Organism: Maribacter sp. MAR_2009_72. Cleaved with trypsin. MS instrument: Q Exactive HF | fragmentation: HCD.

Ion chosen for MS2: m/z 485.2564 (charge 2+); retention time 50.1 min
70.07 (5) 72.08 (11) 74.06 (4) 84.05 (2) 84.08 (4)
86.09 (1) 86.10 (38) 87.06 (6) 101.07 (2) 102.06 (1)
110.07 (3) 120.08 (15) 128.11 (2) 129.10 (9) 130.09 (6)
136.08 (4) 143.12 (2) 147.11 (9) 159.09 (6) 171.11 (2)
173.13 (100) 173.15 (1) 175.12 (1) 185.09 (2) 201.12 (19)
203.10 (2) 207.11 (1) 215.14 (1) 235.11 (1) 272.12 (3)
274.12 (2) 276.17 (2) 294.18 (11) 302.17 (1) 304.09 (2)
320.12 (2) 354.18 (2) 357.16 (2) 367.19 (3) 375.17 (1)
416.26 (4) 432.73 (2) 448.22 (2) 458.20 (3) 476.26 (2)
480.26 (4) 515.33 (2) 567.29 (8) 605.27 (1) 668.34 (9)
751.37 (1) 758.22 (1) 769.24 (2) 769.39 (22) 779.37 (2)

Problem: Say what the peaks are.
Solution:
y1 147.11
y2 294.18
y3 480.26
y4 567.29
y5 668.34
y6 769.39
b2 201.12
b3 302.17
y1-H2O 129.10
y1-NH3 130.09
y2-H2O 276.17
y7-H2O^2 432.73
a2 173.13
internal-TT-H2O 185.09
internal-TT 203.10
internal-LT 215.14
internal-SW 274.12
internal-TSW-H2O 357.16
internal-TSW 375.17
Imm-T 74.06
Imm-K-NH3 84.08
Imm-L/I 86.10
Imm-F 120.08
Imm-W 159.09

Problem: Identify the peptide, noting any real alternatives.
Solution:
- SLTTSWFK [99%]

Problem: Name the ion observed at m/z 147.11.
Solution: At m/z 147.11: y1, corresponding to the last residue (K), charge 1+.

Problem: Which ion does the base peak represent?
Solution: Peak m/z 173.13 -> a2: the first 2 residues (SL), charge 1+, minus CO.